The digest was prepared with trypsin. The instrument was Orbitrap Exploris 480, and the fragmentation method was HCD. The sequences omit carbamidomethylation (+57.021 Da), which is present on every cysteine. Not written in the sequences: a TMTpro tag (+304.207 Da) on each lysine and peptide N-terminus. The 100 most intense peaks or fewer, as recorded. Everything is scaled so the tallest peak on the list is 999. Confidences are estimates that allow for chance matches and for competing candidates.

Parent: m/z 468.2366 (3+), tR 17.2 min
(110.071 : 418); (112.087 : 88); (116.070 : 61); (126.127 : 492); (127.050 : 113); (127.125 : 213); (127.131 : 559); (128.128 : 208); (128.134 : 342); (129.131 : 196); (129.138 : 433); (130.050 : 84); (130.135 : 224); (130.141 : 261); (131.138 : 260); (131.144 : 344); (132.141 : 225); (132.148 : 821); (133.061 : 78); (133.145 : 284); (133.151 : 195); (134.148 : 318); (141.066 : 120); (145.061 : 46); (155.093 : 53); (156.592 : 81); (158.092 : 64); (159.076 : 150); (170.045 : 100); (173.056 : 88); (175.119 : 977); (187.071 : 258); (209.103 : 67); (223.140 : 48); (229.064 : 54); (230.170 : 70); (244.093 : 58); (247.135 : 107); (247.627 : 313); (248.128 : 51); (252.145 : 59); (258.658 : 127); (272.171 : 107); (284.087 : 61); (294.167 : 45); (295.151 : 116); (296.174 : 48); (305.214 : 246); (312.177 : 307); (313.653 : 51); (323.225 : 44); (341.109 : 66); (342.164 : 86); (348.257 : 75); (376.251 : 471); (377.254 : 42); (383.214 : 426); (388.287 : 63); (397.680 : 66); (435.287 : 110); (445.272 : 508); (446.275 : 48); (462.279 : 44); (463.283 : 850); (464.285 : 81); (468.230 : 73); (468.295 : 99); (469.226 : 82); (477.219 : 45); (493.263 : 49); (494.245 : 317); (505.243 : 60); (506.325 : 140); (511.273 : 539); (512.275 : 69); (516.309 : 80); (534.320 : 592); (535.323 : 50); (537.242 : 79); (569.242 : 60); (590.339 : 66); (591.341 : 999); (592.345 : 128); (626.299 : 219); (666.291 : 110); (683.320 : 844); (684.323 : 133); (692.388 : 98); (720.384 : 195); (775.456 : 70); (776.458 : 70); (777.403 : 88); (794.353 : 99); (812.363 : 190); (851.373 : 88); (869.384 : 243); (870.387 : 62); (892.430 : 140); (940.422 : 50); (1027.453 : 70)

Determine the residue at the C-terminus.
Arginine (R)

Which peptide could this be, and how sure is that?
ASAGEGDQAHR
P(correct): 0.99

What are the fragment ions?
H immonium 110.071
R-NH3 immonium 112.087
reporter 126.127
reporter 127.125
reporter 127.131
reporter 128.128
reporter 128.134
reporter 129.131
reporter 129.138
reporter 130.135
reporter 130.141
reporter 131.138
reporter 131.144
reporter 132.141
reporter 132.148
reporter 133.145
reporter 133.151
reporter 134.148
internal-SA-H2O 141.066
internal-GD-CO 145.061
y2++ 156.592
y1-NH3 158.092
internal-SA 159.076
internal-GD 173.056
y1 175.119
internal-GE 187.071
internal-AH 209.103
internal-DQ 244.093
y4-NH3++ 247.627
y4-NH3++ M+1 248.128
y2-H2O 294.167
y2-NH3 295.151
tag ion 305.214
y2 312.177
y5++ 313.653
y6++ 342.164
a1 348.257
b1 376.251
b1 M+1 377.254
y3 383.214
y7-H2O++ 397.680
a2 435.287
b2-H2O 445.272
b2-H2O M+1 446.275
b2 463.283
b2 M+1 464.285
y4-H2O 493.263
y4-NH3 494.245
a3 506.325
y4 511.273
y4 M+1 512.275
b3-H2O 516.309
b3 534.320
b3 M+1 535.323
b4 591.341
b4 M+1 592.345
y5 626.299
y6-NH3 666.291
y6 683.320
y6 M+1 684.323
a5 692.388
b5 720.384
b6 777.403
y7-H2O 794.353
y7 812.363
y8-H2O 851.373
y8 869.384
y8 M+1 870.387
b7 892.430
y9 940.422
y10 1027.453

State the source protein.
Synemin (SYNM, O15061), residues 1507 to 1517.

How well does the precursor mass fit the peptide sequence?
Theoretical m/z = 468.2380, thus error = -3.0 ppm.

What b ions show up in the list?
b1, b2, b3, b4, b5, b6 and b7.

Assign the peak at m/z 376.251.
The ion at m/z 376.251 is b1, corresponding to the first residue (A), charge 1+.